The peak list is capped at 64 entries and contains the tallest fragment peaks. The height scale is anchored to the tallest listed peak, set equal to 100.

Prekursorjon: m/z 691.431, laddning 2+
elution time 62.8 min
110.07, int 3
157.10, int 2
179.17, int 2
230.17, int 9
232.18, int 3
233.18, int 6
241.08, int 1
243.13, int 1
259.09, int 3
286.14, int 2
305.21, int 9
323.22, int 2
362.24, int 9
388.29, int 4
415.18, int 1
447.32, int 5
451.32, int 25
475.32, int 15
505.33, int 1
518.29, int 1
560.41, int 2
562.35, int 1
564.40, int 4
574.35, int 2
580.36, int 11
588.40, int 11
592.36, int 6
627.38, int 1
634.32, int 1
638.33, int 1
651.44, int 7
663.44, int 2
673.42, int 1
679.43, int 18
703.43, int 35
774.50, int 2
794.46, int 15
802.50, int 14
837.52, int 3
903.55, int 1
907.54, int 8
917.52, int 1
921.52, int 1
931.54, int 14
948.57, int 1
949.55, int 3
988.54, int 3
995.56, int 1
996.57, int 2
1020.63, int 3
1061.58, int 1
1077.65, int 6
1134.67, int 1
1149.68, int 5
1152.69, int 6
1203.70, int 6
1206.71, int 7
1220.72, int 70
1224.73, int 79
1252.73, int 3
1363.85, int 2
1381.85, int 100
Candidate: [+304.2071]-GLLDVEK[+304.2071]
How sure: 70%
Could also be: [+304.2071]-GLIDVEK[+304.2071], 30%
The sequence fits with Ile and with Leu.
Neutral mass: 1380.847 Da
Matched peaks (first sequence): 305.21 tag ion, 362.24 b1, 447.32 a2, 451.32 y1, 475.32 b2, 560.41 a3, 562.35 y2-H2O, 580.36 y2, 588.40 b3, 679.43 y3, 703.43 b4, 774.50 a5, 794.46 y4, 802.50 b5, 903.55 a6, 907.54 y5, 931.54 b6, 1020.63 y6, 1381.85 precursor

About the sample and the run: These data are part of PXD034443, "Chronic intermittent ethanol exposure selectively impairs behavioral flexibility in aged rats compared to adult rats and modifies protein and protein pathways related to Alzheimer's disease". The sample derives from Rattus norvegicus. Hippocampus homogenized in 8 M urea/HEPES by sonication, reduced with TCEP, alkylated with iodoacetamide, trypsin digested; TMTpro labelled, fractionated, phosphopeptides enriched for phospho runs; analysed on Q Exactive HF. Recorded for this sample: material: hippocampus; time: aged (70 weeks old at start); tmt mix: ethanol gavage and water gavage rats; fraction: 4. Proteolysis: trypsin. Mass spectrometer: Q Exactive HF.